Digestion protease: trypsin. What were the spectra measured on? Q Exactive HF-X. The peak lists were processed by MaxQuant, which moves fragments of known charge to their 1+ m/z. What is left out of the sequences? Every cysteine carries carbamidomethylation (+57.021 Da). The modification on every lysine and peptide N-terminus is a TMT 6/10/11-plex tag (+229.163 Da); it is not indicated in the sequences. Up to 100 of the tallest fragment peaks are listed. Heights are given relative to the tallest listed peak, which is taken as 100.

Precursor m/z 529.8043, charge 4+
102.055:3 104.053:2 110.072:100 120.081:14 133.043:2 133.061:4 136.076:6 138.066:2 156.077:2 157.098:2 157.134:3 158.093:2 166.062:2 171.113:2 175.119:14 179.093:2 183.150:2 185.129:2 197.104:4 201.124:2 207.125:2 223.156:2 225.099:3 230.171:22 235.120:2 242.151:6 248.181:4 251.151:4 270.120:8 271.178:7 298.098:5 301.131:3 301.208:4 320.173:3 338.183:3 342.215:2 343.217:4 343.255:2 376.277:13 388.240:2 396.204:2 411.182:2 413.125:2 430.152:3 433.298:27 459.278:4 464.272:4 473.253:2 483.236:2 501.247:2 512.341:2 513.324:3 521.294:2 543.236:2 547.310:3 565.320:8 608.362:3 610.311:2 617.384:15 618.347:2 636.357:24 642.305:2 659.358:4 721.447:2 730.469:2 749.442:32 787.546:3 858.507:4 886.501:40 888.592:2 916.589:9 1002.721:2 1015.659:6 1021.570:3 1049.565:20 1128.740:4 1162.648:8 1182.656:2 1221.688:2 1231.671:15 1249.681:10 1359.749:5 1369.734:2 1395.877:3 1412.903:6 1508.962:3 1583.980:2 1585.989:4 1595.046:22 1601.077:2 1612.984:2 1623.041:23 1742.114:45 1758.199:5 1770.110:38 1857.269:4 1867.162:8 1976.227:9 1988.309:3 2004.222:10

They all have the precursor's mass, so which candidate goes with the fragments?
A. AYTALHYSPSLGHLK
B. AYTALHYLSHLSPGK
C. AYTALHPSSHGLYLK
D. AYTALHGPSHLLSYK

The peptide is AYTALHYLSHLSPGK (B).

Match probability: 99%
Fragment ions: 110.072 is H immonium, 136.076 is Y immonium, 157.134 is internal-AL-28, 185.129 is internal-AL, 197.104 is internal-SH-28, 201.124 is internal-LS, 223.156 is internal-LH-28, 225.099 is internal-SH, 230.171 is intact tag, 251.151 is internal-LH, 301.131 is internal-HY, 301.208 is b1, 320.173 is internal-LSH-18, 338.183 is internal-LSH, 376.277 is y1, 433.298 is y2, 464.272 is b2, 501.247 is internal-HYLS, 512.341 is y3-18, 513.324 is y3-17, 547.310 is b3-18, 565.320 is b3, 608.362 is a4, 617.384 is y4, 618.347 is b4-18, 636.357 is b4, 721.447 is a5, 730.469 is y5, 749.442 is b5, 858.507 is a6, 886.501 is b6, 1021.570 is a7, 1049.565 is b7, 1162.648 is b8, 1221.688 is a9, 1231.671 is b9-18, 1249.681 is b9